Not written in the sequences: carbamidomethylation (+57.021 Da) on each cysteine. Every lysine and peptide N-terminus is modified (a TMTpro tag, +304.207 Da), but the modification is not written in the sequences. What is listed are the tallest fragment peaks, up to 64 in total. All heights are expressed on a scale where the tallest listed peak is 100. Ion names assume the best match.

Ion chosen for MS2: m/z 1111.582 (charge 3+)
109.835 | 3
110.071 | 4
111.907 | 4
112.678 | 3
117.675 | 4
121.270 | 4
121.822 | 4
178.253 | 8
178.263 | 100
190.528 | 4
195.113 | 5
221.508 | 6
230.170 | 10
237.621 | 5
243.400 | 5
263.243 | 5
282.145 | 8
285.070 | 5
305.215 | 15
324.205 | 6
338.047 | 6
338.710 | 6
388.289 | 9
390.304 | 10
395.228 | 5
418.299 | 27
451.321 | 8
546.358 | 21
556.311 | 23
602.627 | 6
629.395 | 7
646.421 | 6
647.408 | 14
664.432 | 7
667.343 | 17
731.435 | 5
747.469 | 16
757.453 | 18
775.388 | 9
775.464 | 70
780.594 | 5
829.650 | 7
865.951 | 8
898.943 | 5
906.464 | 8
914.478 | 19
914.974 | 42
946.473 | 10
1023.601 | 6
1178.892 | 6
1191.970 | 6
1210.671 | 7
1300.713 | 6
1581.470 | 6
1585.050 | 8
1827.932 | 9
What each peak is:
* 282.145 = internal-PPS
* 305.215 = whole tag
* 390.304 = a1
* 395.228 = internal-PPSL
* 418.299 = b1
* 451.321 = y1
* 546.358 = b2
* 629.395 = b3-H2O
* 647.408 = b3
* 747.469 = a4
* 757.453 = b4-H2O
* 775.464 = b4
* 914.478 = y13-CH4SO++
* 946.473 = y13++
* 1300.713 = y8
* 1827.932 = y13-CH4SO
Candidate: LQTQPPSLSGQPPM(ox)YSGTLDCFRK
Match probability: 90%
Modified residues: oxidation on M14
Chemical formula: C134[13C]14H236N34[15N]4O44S2
Intensity explained: 40%
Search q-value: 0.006
Protein's organism: Mus musculus

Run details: Biological source: Mus musculus. Sample details: material: heart. The proteins were cleaved with trypsin. Note that the data were acquired on Orbitrap Fusion Lumos with HCD fragmentation.